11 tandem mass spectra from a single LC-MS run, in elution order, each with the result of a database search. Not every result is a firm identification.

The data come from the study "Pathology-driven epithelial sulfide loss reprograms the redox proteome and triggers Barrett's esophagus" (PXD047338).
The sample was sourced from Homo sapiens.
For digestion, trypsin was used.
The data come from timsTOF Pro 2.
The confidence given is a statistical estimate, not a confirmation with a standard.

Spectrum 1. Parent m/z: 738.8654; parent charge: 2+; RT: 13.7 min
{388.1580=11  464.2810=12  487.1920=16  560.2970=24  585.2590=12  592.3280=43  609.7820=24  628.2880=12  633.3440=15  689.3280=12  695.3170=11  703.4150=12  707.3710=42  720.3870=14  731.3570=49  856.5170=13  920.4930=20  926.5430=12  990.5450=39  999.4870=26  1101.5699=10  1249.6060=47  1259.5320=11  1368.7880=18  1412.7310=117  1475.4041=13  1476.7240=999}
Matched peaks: y10²⁺ (560.2970); y12²⁺ (689.3280); y9-CH4SO (926.5430); y9 (990.5450); b9 (999.4870); y10-H2O (1101.5699)
What it could be:
1. VEEEAAQKNM(+15.99)ALK (90%)
Mods: oxidation on M10
Share of listed intensity explained: 8%
Bonds covered: 4 of 12
Taxon: Homo sapiens
Precursor neutral mass: 1475.716 Da

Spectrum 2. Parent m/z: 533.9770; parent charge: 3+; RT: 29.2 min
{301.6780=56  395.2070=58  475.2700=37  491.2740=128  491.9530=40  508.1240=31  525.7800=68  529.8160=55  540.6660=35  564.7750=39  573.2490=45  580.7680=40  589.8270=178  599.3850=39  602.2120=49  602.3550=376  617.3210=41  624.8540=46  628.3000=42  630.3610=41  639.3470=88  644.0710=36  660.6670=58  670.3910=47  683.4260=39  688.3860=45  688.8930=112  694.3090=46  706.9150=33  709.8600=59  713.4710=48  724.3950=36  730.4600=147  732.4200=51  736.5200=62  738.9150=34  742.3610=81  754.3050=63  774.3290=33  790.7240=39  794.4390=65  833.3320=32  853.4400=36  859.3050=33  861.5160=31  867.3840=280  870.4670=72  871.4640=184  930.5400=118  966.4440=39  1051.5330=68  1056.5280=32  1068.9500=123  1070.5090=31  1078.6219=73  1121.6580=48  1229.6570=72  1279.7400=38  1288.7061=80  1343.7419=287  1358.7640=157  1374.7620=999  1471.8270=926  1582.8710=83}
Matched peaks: b9-NH3²⁺ (491.2740); y10²⁺ (589.8270); y5 (602.3550); y11-H2O²⁺ (630.3610); b6 (670.3910); b7-NH3 (724.3950); y6 (730.4600); b8-NH3 (853.4400); b8 (870.4670); y8 (930.5400); y12 (1374.7620); y13 (1471.8270)
What it could be:
1. KPPVTFAEKGELRK (90%)
Mods: none
Share of listed intensity explained: 48%
Bonds covered: 6 of 13
Taxon: Homo sapiens
Precursor neutral mass: 1598.909 Da

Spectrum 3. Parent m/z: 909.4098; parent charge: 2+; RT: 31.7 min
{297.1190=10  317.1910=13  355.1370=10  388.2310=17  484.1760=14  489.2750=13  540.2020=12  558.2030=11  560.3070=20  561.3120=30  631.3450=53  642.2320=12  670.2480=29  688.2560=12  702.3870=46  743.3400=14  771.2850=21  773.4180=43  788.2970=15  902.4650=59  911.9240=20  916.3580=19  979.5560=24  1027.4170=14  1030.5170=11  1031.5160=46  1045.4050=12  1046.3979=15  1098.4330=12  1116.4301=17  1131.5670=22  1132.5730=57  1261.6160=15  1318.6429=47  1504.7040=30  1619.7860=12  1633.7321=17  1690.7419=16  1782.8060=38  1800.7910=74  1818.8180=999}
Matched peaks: b3-H2O (297.1190); y3 (317.1910); y4 (388.2310); b5-NH3 (484.1760); y5 (489.2750); b6-H2O (540.2020); b6 (558.2030); y6 (560.3070); y7 (631.3450); y8 (702.3870); y16-H2O²⁺ (743.3400); b8-NH3 (771.2850); y9 (773.4180); b8 (788.2970); y10 (902.4650); b9 (916.3580); y11 (1030.5170); b10 (1045.4050); b11-H2O (1098.4330); b11 (1116.4301); y12 (1131.5670)
What it could be:
1. EGQGEGETQEAAAATAAAR (99%)
Mods: none
Share of listed intensity explained: 23%
Bonds covered: 11 of 18
Taxon: Homo sapiens
Precursor neutral mass: 1816.805 Da

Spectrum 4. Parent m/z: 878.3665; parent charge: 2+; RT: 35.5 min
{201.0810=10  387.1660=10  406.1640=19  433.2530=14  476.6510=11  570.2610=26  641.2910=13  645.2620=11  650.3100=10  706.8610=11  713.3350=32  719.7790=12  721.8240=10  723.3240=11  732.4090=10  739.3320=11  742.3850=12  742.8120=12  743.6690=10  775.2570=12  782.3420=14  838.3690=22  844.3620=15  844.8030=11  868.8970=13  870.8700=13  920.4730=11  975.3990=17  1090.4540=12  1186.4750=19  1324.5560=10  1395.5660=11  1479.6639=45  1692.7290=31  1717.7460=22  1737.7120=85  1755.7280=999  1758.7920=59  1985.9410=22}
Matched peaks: b3 (406.1640); y4 (570.2610); y5 (641.2910); b6 (782.3420); b10 (1186.4750); precursor (1755.7280)
What it could be:
1. FEEFQTDM(+15.99)AAHEER (90%)
Mods: oxidation on M8
Share of listed intensity explained: 64%
Bonds covered: 4 of 13
Taxon: Homo sapiens
Precursor neutral mass: 1754.718 Da

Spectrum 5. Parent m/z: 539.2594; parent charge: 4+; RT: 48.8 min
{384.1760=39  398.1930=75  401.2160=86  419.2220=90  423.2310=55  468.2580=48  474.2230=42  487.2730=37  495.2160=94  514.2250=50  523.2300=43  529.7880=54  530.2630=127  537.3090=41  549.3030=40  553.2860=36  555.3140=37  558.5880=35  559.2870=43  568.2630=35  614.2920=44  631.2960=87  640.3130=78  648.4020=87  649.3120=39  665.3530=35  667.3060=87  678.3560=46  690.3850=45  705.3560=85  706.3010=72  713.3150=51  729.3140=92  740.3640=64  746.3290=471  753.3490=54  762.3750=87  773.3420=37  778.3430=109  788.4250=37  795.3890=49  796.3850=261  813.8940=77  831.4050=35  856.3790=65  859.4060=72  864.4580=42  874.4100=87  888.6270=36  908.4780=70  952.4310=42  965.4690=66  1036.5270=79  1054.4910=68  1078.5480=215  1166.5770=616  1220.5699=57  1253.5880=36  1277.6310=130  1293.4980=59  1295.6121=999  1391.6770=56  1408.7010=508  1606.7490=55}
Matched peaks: y3 (423.2310); b5 (530.2630); b6 (631.2960); y5 (667.3060); b7-NH3 (729.3140); b7 (746.3290); y12²⁺ (762.3750); y6-H2O (778.3430); b8 (859.4060); y7 (952.4310); y9 (1166.5770); y10-H2O (1277.6310); y10 (1295.6121); y11-NH3 (1391.6770); y11 (1408.7010); y13-H2O (1606.7490)
What it could be:
1. KGESQTDIEITREEDFTR (90%)
Mods: none
Share of listed intensity explained: 54%
Bonds covered: 8 of 17
Taxon: Homo sapiens
Precursor neutral mass: 2153.008 Da

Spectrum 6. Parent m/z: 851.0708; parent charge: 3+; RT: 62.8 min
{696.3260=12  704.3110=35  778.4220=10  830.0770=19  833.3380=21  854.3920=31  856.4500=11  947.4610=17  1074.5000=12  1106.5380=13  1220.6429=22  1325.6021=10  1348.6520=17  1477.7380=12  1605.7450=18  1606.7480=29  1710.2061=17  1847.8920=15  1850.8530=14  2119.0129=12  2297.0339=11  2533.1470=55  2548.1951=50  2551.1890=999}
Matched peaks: y6 (704.3110); y9 (1074.5000); b9 (1106.5380); b11 (1348.6520); b13 (1605.7450); b13 M+1 (1606.7480); b15 (1847.8920); precursor (2551.1890)
What it could be:
1. KKM(+15.99)AQQM(+15.99)LDLEEQLEEEEAAR (90%)
Mods: oxidation on M3 and oxidation on M7
Share of listed intensity explained: 78%
Bonds covered: 5 of 20
Taxon: Homo sapiens
Precursor neutral mass: 2550.191 Da

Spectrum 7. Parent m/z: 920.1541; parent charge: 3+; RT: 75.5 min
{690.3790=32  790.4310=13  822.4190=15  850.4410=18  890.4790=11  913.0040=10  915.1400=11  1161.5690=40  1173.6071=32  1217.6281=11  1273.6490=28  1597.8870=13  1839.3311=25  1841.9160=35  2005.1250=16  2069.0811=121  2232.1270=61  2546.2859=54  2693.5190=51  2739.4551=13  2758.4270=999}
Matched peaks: b6 (690.3790); y23²⁺ (1273.6490); b15 (1597.8870); y19 (2069.0811); y20 (2232.1270); y23 (2546.2859); precursor (2758.4270)
What it could be:
1. LVNSLYPDGSKPVKVPENPPSM(+15.99)VFK (60%)
Precursor neutral mass: 2757.440 Da

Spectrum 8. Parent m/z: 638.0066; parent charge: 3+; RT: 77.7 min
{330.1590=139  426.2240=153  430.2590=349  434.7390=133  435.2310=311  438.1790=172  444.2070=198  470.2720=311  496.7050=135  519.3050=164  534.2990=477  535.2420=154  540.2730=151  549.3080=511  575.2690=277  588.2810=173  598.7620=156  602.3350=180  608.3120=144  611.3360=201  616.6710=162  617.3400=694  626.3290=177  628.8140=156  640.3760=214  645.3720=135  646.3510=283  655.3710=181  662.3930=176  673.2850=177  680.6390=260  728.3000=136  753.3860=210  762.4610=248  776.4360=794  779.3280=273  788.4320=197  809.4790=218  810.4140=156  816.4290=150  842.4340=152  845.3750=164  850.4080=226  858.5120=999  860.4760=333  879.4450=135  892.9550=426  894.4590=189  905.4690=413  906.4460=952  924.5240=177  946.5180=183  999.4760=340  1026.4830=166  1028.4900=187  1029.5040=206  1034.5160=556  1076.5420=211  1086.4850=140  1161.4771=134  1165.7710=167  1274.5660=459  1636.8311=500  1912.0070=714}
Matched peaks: y3 (435.2310); y4 (534.2990); precursor-CH4SO³⁺ (616.6710); y5-NH3 (645.3720); b6 (646.3510); y5 (662.3930); y15-NH3²⁺ (810.4140); b8 (850.4080); y7 (858.5120); y15 (1636.8311); precursor (1912.0070)
What it could be:
1. KFGEAIGM(+15.99)GFPVKVPYR (90%)
Mods: oxidation on M8
Share of listed intensity explained: 24%
Bonds covered: 7 of 16
Taxon: Homo sapiens
Precursor neutral mass: 1910.998 Da

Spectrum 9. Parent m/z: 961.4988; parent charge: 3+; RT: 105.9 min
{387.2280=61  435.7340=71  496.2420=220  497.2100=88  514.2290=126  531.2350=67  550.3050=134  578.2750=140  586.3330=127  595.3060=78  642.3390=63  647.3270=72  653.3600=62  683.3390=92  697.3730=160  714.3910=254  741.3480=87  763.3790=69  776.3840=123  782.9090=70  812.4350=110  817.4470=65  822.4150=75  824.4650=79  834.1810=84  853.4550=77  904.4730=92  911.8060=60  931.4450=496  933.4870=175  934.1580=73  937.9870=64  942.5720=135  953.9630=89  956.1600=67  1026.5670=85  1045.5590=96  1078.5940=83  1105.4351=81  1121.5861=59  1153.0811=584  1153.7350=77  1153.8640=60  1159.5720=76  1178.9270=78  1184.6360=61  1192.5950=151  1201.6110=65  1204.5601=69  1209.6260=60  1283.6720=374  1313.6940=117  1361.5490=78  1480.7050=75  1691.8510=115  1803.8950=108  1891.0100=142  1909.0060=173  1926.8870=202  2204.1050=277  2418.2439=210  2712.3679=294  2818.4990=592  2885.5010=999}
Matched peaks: y8 (931.4450); y20²⁺ (1153.0811); b11-H2O (1204.5601); y21²⁺ (1209.6260); b15 (1691.8510); y19 (2204.1050); y21 (2418.2439); y23 (2712.3679)
What it could be:
1. VAM(+15.99)FLTDSNNIKEVLLFPAM(+15.99)KPEDK (90%)
Mods: oxidation on M3 and oxidation on M20
Share of listed intensity explained: 23%
Bonds covered: 6 of 24
Taxon: Homo sapiens
Precursor neutral mass: 2881.475 Da

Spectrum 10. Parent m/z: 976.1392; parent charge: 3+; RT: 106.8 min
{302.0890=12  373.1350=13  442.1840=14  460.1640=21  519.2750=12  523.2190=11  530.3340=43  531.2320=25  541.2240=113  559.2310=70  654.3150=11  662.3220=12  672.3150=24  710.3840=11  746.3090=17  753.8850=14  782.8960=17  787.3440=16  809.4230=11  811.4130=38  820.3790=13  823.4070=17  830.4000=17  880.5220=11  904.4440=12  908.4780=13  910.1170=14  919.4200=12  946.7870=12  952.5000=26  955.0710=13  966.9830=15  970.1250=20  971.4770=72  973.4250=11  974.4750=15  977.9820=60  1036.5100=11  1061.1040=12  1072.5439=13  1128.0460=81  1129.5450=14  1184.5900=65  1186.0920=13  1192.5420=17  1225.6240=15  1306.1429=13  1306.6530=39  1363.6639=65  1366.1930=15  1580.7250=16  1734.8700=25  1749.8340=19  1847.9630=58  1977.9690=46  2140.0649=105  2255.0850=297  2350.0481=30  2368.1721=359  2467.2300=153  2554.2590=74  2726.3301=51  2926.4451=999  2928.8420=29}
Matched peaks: b4 (373.1350); b5 (460.1640); y5 (530.3340); b6-H2O (541.2240); b6 (559.2310); b7-H2O (654.3150); b7 (672.3150); y13²⁺ (753.8850); b8 (787.3440); y14²⁺ (811.4130); precursor-H2O³⁺ (970.1250); y19²⁺ (1128.0460); y20²⁺ (1184.5900); b11 (1192.5420); y21-NH3²⁺ (1225.6240); y23²⁺ (1306.1429); y23²⁺ M+1 (1306.6530); y24²⁺ (1363.6639); y15 (1734.8700); y16 (1847.9630); y18 (2140.0649); y19 (2255.0850); y20 (2368.1721); y21 (2467.2300); y22 (2554.2590); y24 (2726.3301)
What it could be:
1. AEDGSVIDYELIDQDARDLYDAGVKR (90%)
Mods: none
Share of listed intensity explained: 52%
Bonds covered: 12 of 25
Taxon: Homo sapiens
Precursor neutral mass: 2925.396 Da

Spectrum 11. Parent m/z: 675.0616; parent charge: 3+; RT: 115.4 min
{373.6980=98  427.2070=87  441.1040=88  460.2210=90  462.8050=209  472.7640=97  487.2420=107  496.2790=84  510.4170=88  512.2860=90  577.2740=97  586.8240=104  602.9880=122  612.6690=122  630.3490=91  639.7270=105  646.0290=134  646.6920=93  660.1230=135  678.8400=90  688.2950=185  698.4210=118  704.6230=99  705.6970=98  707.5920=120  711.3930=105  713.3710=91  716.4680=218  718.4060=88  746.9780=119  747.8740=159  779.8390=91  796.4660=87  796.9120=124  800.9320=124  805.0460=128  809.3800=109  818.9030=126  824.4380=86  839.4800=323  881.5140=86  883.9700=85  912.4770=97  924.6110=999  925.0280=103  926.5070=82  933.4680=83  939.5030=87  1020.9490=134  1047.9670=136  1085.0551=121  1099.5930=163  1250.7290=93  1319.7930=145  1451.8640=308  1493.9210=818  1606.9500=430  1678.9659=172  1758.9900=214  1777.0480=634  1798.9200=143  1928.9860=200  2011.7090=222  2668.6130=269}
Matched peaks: y8²⁺ (462.8050); y12²⁺ (698.4210); y8 (924.6110); b10 (1099.5930); y14 (1606.9500); y16 (1777.0480)
What it could be:
1. VFVANPNKTQPILDILLK (60%)
Precursor neutral mass: 2022.163 Da